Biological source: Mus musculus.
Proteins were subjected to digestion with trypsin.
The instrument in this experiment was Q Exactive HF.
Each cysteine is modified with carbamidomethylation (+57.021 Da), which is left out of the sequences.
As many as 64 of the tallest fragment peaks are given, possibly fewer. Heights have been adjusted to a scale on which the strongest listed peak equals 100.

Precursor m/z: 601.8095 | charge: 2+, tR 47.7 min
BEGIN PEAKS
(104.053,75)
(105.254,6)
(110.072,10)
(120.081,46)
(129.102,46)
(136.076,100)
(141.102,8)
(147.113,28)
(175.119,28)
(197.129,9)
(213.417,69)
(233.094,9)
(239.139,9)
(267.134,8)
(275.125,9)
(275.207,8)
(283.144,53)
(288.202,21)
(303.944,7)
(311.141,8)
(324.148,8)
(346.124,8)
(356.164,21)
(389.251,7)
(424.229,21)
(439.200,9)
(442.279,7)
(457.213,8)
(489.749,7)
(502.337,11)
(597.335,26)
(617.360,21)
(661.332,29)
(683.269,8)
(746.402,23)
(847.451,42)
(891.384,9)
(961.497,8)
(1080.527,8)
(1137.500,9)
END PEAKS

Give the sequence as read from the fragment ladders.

A neutral mass of 1201.604 Da follows from the precursor at m/z 601.8095 with charge 2+.

y ions read from the C-terminal end; the starting point is water plus a proton (19.018):
y1 147.113: +128.095 = K
y2 275.207: +128.094 = K
y3 389.251: +114.044 = N
y4 502.337: +113.086 = L/I
y5 617.360: +115.023 = D
y6 746.402: +129.042 = E
y7 847.451: +101.049 = T
MH+ - last y ion: 355.16 = a gap of unknown composition

The b ions, taken from the N-terminus, build up from a proton (1.007):
b ion 356.164: +355.157 = a gap of unknown composition
b ion 457.213: +101.049 = T

The steps fix [355.157 Da]TEDLNKK, where a mass stands for residues that they leave open. Read L as L or I.

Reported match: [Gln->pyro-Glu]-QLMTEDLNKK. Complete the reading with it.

355.157 Da is [Gln->pyro-Glu]-QLM, whose residues add up to 355.157.
Its calculated mass is 1201.601 Da, and the precursor gives 1201.604.

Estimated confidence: firm
Peak identities: 104.053 (Imm-M) | 129.102 (y1-H2O) | 147.113 (y1) | 197.129 (a2) | 275.207 (y2) | 346.124 (int. TED) | 356.164 (b3) | 389.251 (y3) | 424.229 (y7++) | 439.200 (b4-H2O) | 457.213 (b4) | 489.749 (y8++) | 502.337 (y4) | 617.360 (y5) | 683.269 (b6-H2O) | 746.402 (y6) | 847.451 (y7)